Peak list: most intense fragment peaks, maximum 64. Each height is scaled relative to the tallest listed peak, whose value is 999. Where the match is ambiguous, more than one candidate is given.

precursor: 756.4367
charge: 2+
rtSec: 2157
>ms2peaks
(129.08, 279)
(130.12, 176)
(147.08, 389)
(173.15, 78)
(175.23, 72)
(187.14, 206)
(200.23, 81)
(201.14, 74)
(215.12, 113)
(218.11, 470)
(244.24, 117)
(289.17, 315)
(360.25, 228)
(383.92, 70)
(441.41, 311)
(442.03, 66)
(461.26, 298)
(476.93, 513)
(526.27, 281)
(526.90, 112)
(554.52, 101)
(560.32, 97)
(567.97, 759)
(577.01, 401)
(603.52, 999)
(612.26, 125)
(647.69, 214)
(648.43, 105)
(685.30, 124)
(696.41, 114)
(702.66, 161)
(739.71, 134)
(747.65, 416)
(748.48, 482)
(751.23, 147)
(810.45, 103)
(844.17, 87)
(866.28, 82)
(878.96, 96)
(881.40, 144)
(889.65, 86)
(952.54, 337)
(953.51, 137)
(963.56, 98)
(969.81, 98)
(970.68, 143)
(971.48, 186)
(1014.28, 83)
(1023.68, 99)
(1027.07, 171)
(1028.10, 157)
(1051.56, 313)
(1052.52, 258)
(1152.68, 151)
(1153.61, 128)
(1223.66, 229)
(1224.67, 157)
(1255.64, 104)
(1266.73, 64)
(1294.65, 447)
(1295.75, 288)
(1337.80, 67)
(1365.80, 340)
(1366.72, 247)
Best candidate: RGLNLAANAAVTAAAK, 0.99
Modified residues: none; Calculated mass: 1510.8580 Da; Bond coverage: 9 of 15; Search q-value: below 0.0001; Source protein: Receptor expression-enhancing protein 2 (Reep2, Q8VCD6); Residues: 124-139; Observed mass: 1510.859 Da; Residues the ladder does not order: R1-A7
Interpreted peaks:
476.93: b10 2+
218.11: y2
1294.65: b14
747.65: prec-H2O 2+
577.01: b12 2+
147.08: y1
1365.80: b15
952.54: b10
289.17: y3
1051.56: b11
441.41: b9 2+ or b4
461.26: y5
1295.75: b14 M+1
526.27: a5 or b11 2+
129.08: a1 or y1-H2O
1052.52: b11 M+1
1366.72: b15 M+1
1223.66: b13
360.25: y4
1224.67: b13 M+1
1152.68: b12
881.40: b9
953.51: b10 M+1
1153.61: b12 M+1
696.41: b7
810.45: b8
560.32: y6
200.23: y2-H2O
1266.73: a14

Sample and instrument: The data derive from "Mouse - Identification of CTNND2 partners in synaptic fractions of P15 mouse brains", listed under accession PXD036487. The sample was prepared from Mus musculus. Proteolysis was carried out with trypsin. Spectra were acquired by HCD fragmentation; the instrument was Orbitrap Fusion. Expect fragment mass errors of up to 0.5 m/z.